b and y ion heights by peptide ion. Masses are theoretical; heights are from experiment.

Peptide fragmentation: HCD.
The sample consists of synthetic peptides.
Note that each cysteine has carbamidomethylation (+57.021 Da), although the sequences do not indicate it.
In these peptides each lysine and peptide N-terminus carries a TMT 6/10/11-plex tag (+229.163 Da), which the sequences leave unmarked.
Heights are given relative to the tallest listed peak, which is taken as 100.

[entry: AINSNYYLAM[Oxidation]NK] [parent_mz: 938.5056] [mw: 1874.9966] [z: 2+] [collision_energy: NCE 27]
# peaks
    (301.207, 86) (b1+)
    (376.276, 55) (y1+)
    (414.291, 100) (b2+)
    (490.319, 53) (y2+)
    (528.334, 53) (b3+)
    (615.366, 33) (b4+)
    (637.354, 34) (y3+)
    (708.391, 52) (y4+)
    (729.409, 45) (b5+)
    (821.475, 33) (y5+)
    (892.473, 67) (b6+)
    (984.539, 29) (y6+)
    (1055.536, 53) (b7+)
    (1147.602, 17) (y7+)
    (1168.620, 43) (b8+)
    (1239.657, 29) (b9+)
    (1261.645, 7) (y8+)
    (1348.677, 9) (y9+)
    (1386.693, 5) (b10+)
    (1462.720, 17) (y10+)
    (1500.735, 5) (b11+)
    (1575.804, 7) (y11+)

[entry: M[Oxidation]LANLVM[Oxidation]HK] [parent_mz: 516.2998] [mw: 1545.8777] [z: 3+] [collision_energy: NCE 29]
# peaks
    (257.171, 45) (y2++)
    (330.689, 52) (y3++)
    (376.276, 59) (y1+)
    (377.206, 2) (b1+)
    (380.223, 14) (y4++)
    (436.765, 12) (y5++)
    (490.290, 11) (b2+)
    (493.786, 4) (y6++)
    (513.335, 100) (y2+)
    (529.305, 3) (y7++)
    (561.327, 12) (b3+)
    (585.847, 2) (y8++)
    (586.312, 5) (b8++)
    (660.370, 66) (y3+)
    (675.370, 64) (b4+)
    (759.438, 7) (y4+)
    (788.454, 62) (b5+)
    (887.522, 21) (b6+)
    (1034.558, 8) (b7+)

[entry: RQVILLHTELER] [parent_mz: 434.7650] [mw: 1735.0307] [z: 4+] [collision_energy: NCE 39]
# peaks
    (175.119, 40) (y1+)
    (193.639, 7) (b1++)
    (257.669, 10) (b2++)
    (304.162, 10) (y2+)
    (307.203, 21) (b3++)
    (363.745, 56) (b4++)
    (363.908, 3) (b7+++)
    (386.271, 7) (b1+)
    (392.701, 6) (y6++)
    (397.591, 4) (b8+++)
    (417.246, 39) (y3+)
    (420.287, 100) (b5++)
    (440.605, 1) (b9+++)
    (476.829, 51) (b6++)
    (521.314, 2) (b11+++)
    (545.358, 3) (b7++)
    (546.288, 25) (y4+)
    (613.398, 5) (b3+)
    (647.336, 33) (y5+)
    (726.482, 15) (b4+)
    (784.395, 5) (y6+)
    (839.566, 18) (b5+)
    (897.479, 1) (y7+)
    (952.651, 4) (b6+)

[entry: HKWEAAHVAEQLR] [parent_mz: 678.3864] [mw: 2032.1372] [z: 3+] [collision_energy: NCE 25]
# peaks
    (175.119, 47) (y1+)
    (362.747, 42) (b2++)
    (367.229, 17) (b1+)
    (416.262, 21) (y3+)
    (426.738, 25) (y7++)
    (455.787, 26) (b3++)
    (497.775, 13) (y9++)
    (520.308, 79) (b4++)
    (545.304, 13) (y4+)
    (555.827, 42) (b5++)
    (591.345, 74) (b6++)
    (616.341, 51) (y5+)
    (655.336, 9) (y11++)
    (659.875, 100) (b7++)
    (709.409, 57) (b8++)
    (715.410, 35) (y6+)
    (744.927, 19) (b9++)
    (809.449, 50) (b10++)
    (833.965, 47) (y12++)
    (852.469, 42) (y7+)
    (873.478, 31) (b11++)
    (923.506, 17) (y8+)
    (930.020, 37) (b12++)
    (994.543, 44) (y9+)
    (1123.585, 13) (y10+)
    (1309.665, 18) (y11+)

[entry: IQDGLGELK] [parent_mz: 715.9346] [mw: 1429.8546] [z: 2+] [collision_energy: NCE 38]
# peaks
    (343.254, 69) (b1+)
    (376.276, 62) (y1+)
    (471.313, 32) (b2+)
    (489.360, 41) (y2+)
    (586.340, 100) (b3+)
    (618.402, 10) (y3+)
    (643.361, 20) (b4+)
    (675.424, 39) (y4+)
    (756.445, 20) (b5+)
    (788.508, 9) (y5+)
    (813.467, 10) (b6+)
    (845.529, 70) (y6+)
    (942.509, 31) (b7+)
    (960.556, 18) (y7+)
    (1055.593, 11) (b8+)
    (1088.615, 20) (y8+)

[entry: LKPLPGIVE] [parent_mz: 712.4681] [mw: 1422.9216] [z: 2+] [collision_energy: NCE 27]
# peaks
    (148.060, 2) (y1+)
    (247.129, 6) (y2+)
    (343.254, 3) (b1+)
    (455.828, 18) (b4++)
    (504.355, 2) (b5++)
    (514.287, 18) (y5+)
    (532.865, 16) (b6++)
    (589.407, 91) (b7++)
    (638.941, 100) (b8++)
    (700.512, 12) (b2+)
    (724.424, 5) (y7+)
    (910.649, 16) (b4+)
    (1064.723, 2) (b6+)
    (1081.682, 2) (y8+)
    (1177.807, 5) (b7+)

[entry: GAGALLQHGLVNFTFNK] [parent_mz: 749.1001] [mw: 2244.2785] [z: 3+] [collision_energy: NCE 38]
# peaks
    (120.081, 18) (imm. F)
    (287.192, 5) (b1+)
    (358.229, 6) (b2+)
    (376.276, 44) (y1+)
    (415.250, 6) (b3+)
    (486.287, 36) (b4+)
    (489.290, 25) (b8++)
    (490.319, 29) (y2+)
    (517.801, 100) (b9++)
    (574.343, 18) (b10++)
    (599.371, 77) (b5+)
    (623.877, 7) (b11++)
    (637.387, 26) (y3+)
    (680.899, 9) (b12++)
    (712.456, 56) (b6+)
    (738.435, 34) (y4+)
    (840.514, 59) (b7+)
    (885.503, 11) (y5+)
    (977.573, 6) (b8+)
    (999.546, 31) (y6+)
    (1098.615, 11) (y7+)
    (1268.720, 8) (y9+)

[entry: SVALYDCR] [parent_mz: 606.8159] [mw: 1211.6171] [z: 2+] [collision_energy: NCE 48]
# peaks
    (175.119, 30) (y1+)
    (317.202, 36) (b1+)
    (335.150, 100) (y2+)
    (416.271, 34) (b2+)
    (450.177, 2) (y3+)
    (487.308, 52) (b3+)
    (600.392, 14) (b4+)
    (613.240, 1) (y4+)
    (763.455, 1) (b5+)
    (797.361, 2) (y6+)
    (878.482, 2) (b6+)

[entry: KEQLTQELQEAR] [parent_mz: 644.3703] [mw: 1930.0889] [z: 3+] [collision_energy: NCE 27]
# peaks
    (175.119, 28) (y1+)
    (246.156, 100) (y2+)
    (294.218, 8) (b1++)
    (358.739, 35) (b2++)
    (375.199, 4) (y3+)
    (422.768, 33) (b3++)
    (479.310, 25) (b4++)
    (503.257, 7) (y4+)
    (529.834, 21) (b5++)
    (587.428, 2) (b1+)
    (593.863, 16) (b6++)
    (616.341, 15) (y5+)
    (658.385, 47) (b7++)
    (714.927, 16) (b8++)
    (745.384, 6) (y6+)
    (778.956, 13) (b9++)
    (843.477, 25) (b10++)
    (873.442, 5) (y7+)
    (878.996, 7) (b11++)
    (974.490, 8) (y8+)
    (1058.661, 1) (b5+)
    (1087.574, 4) (y9+)
    (1215.633, 3) (y10+)

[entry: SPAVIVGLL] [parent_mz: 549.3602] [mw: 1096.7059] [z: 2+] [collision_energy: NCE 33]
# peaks
    (132.102, 7) (y1+)
    (245.186, 14) (y2+)
    (302.207, 4) (y3+)
    (317.202, 5) (b1+)
    (401.276, 3) (y4+)
    (485.292, 10) (b3+)
    (584.361, 94) (b4+)
    (697.445, 100) (b5+)
    (796.513, 23) (b6+)
    (853.534, 82) (b7+)
    (966.619, 3) (b8+)

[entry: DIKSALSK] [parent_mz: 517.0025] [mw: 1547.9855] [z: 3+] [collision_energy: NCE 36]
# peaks
    (345.197, 59) (b1+)
    (376.276, 77) (y1+)
    (408.273, 32) (b3++)
    (451.789, 65) (b4++)
    (458.281, 20) (b2+)
    (463.308, 51) (y2+)
    (487.308, 65) (b5++)
    (543.850, 46) (b6++)
    (546.363, 41) (y6++)
    (576.392, 38) (y3+)
    (587.366, 24) (b7++)
    (602.905, 100) (y7++)
    (647.429, 24) (y4+)
    (734.461, 35) (y5+)
    (1086.692, 13) (b6+)

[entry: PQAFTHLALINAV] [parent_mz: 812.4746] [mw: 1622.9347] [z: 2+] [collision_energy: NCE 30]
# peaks
    (303.166, 2) (y3+)
    (456.250, 24) (b6++)
    (512.792, 32) (b7++)
    (526.319, 1) (b3+)
    (548.311, 100) (b8++)
    (604.853, 55) (b9++)
    (661.395, 11) (b10++)
    (673.387, 2) (b4+)
    (718.417, 19) (b11++)
    (753.935, 17) (b12++)
    (774.435, 6) (b5+)
    (911.494, 5) (b6+)
    (1024.578, 4) (b7+)
    (1095.615, 4) (b8+)
    (1208.699, 2) (b9+)

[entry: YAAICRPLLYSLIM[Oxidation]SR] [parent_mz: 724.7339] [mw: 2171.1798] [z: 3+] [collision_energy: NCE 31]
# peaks
    (175.119, 25) (y1+)
    (262.151, 8) (y2+)
    (393.234, 18) (b1+)
    (464.271, 9) (b2+)
    (482.765, 100) (b6++)
    (522.270, 7) (y4+)
    (535.308, 17) (b3+)
    (587.834, 5) (b8++)
    (604.839, 4) (y10++)
    (635.354, 6) (y5+)
    (644.376, 10) (b9++)
    (648.392, 32) (b4+)
    (722.387, 13) (y6+)
    (769.424, 25) (b11++)
    (808.422, 8) (b5+)
    (825.966, 44) (b12++)
    (854.966, 7) (y14++)
    (882.508, 41) (b13++)
    (885.450, 19) (y7+)
    (890.484, 21) (y15++)
    (956.025, 16) (b14++)
    (998.534, 12) (y8+)
    (999.541, 19) (b15++)
    (1208.671, 35) (y10+)